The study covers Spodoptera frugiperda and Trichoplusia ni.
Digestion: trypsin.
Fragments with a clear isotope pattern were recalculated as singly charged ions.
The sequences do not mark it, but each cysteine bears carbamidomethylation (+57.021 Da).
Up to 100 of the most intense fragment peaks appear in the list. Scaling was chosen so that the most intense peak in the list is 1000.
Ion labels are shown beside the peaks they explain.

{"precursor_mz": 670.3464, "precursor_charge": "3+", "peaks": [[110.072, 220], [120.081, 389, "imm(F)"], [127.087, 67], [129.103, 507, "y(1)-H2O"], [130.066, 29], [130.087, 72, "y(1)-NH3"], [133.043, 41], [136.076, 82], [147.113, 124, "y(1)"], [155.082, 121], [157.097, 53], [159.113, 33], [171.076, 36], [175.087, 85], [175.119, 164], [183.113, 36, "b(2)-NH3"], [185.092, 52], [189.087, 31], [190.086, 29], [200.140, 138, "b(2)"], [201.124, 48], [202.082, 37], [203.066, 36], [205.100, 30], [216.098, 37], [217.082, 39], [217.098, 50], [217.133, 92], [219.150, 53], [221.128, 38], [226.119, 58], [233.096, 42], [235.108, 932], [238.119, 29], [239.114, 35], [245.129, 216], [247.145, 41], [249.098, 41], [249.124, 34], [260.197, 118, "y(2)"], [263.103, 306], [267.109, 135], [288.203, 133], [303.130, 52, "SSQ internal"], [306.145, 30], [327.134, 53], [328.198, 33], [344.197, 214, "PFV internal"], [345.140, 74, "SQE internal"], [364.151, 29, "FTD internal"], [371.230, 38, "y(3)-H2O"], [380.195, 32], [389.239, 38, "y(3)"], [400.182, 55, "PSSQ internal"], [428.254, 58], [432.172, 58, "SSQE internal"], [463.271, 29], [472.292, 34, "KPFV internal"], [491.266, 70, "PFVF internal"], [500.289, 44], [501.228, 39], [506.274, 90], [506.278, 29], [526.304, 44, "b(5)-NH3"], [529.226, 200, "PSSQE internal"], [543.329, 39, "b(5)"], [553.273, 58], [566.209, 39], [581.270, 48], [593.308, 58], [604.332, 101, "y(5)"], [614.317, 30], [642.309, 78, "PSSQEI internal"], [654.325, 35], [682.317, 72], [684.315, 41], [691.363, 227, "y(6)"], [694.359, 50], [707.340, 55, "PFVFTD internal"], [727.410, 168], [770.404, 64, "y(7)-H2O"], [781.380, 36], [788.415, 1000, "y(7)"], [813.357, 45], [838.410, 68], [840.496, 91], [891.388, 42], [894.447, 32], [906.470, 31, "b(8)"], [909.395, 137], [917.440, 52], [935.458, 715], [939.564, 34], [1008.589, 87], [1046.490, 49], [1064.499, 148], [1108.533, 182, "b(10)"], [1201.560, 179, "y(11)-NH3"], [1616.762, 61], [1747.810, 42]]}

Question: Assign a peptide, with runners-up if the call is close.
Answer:
  AKPFVFTDSDLPSSQEIK, very high, 99%

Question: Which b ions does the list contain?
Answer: b2, b5, b8 and b10.

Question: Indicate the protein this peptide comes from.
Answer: Mediator of DNA damage checkpoint protein 1 (SFRICE_016061, A0A2H1W7Q8, Spodoptera frugiperda), residues 809 to 826; number of other genes with the same peptide: 1.

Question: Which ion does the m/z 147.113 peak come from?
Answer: The peak at m/z 147.113 is y(1): the last residue (K), charge 1+.